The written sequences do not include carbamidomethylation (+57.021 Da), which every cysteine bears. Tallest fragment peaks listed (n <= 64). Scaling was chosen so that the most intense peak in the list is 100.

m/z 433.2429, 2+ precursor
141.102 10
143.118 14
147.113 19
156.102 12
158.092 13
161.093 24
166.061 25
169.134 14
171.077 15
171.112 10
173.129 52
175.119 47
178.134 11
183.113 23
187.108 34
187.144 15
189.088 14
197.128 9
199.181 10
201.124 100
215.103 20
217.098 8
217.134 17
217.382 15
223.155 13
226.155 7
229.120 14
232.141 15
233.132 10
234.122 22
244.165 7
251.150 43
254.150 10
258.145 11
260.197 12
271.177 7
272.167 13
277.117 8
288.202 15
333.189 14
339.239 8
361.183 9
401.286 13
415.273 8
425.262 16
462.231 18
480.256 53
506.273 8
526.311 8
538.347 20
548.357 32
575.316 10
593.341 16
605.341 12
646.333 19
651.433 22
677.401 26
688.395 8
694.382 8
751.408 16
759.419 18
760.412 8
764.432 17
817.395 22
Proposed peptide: TSEFLLR
How sure: near certain, 99%
Not ruled out: n/a
Modified residues: none
Molecular formula: C39H64N10O12
Monoisotopic mass: 864.4705 Da
Backbone bonds with an ion: 6 of 6
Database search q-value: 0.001
Organism: Bos taurus
Residues the ladder does not order: none
Peak assignments: 158.092 [y1-NH3]; 161.093 [a2]; 171.077 [b2-H2O]; 175.119 [y1]; 189.088 [b2]; 271.177 [y2-NH3]; 288.202 [y2]; 401.286 [y3]; 548.357 [y4]; 677.401 [y5]; 764.432 [y6]
Further peaks fit a co-eluting peptide: LGTIFGTR [z=2] - 171.112 [b2]; 333.189 [y3]; 480.256 [y4]; 593.341 [y5]; 751.408 [y7]

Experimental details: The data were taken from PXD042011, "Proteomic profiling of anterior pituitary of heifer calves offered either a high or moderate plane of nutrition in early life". The biological material was derived from Bos taurus. The sample: material: anterior pituitary; time: 21 weeks of age. Protein digestion was performed with trypsin. The peptide ions were fragmented by HCD; the mass spectrometer was Q Exactive HF.